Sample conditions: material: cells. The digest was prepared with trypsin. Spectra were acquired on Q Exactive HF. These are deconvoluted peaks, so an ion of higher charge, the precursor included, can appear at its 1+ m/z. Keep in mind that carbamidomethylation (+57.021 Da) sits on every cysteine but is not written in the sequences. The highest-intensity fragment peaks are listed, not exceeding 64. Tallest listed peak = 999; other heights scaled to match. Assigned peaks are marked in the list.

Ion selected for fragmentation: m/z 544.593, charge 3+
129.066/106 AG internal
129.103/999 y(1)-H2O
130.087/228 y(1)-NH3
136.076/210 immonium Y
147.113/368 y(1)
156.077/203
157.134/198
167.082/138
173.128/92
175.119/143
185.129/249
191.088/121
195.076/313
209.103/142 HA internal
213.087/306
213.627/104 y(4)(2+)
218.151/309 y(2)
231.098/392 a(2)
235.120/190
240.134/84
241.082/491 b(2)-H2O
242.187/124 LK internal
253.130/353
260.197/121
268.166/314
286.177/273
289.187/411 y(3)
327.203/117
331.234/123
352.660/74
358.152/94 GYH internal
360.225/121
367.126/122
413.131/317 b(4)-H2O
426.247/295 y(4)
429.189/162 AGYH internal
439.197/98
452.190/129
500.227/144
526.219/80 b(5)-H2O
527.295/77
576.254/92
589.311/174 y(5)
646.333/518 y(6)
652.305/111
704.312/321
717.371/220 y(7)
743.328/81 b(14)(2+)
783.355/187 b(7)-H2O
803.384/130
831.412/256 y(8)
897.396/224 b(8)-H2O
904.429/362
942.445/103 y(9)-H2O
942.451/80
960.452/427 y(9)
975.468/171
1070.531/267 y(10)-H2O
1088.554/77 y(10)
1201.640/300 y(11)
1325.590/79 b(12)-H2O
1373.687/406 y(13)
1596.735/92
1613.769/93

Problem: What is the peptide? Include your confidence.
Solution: EEGDLKENAGYHAAK
Posterior probability: 0.99

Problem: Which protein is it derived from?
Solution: Transcription elongation factor GreA (greA, A0ABY3Z1D4), residues 43 to 57.